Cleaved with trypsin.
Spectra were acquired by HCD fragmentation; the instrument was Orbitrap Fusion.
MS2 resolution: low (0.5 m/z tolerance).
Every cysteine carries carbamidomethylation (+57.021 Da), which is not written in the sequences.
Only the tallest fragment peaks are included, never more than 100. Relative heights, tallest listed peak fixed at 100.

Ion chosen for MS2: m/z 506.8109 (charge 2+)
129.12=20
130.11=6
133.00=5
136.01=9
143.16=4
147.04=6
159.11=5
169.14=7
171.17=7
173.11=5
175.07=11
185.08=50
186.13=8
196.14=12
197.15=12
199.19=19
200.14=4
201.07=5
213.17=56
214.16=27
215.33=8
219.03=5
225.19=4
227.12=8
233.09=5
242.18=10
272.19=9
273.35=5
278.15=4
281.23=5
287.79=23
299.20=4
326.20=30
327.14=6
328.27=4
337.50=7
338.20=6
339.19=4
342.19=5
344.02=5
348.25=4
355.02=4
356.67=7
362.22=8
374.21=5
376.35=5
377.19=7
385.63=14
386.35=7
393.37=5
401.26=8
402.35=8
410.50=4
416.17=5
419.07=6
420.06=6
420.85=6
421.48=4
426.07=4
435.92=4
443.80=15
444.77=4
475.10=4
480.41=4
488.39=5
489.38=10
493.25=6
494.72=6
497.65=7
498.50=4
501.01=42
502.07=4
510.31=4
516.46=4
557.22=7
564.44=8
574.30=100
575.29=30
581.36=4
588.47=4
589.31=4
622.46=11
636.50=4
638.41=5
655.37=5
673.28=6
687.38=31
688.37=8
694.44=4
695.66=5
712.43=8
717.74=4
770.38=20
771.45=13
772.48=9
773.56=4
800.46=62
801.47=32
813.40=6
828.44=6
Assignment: IVIIPTNSR
Match confidence: 90%
Modifications: none
Monoisotopic mass: 1011.6077 Da
Mass error: -0.4 ppm
Observed mass: 1011.607 Da
Residues the ladder does not order: I1-V2, P5-S8
Assignments: 175.07 -> y1 | 185.08 -> a2 | 196.14 -> b2-NH3 | 213.17 -> b2 | 287.79 -> y5(2+) | 326.20 -> b3 | 557.22 -> y5-NH3 | 574.30 -> y5 | 575.29 -> y5 isotope | 687.38 -> y6 | 688.37 -> y6 isotope | 800.46 -> y7 | 801.47 -> y7 isotope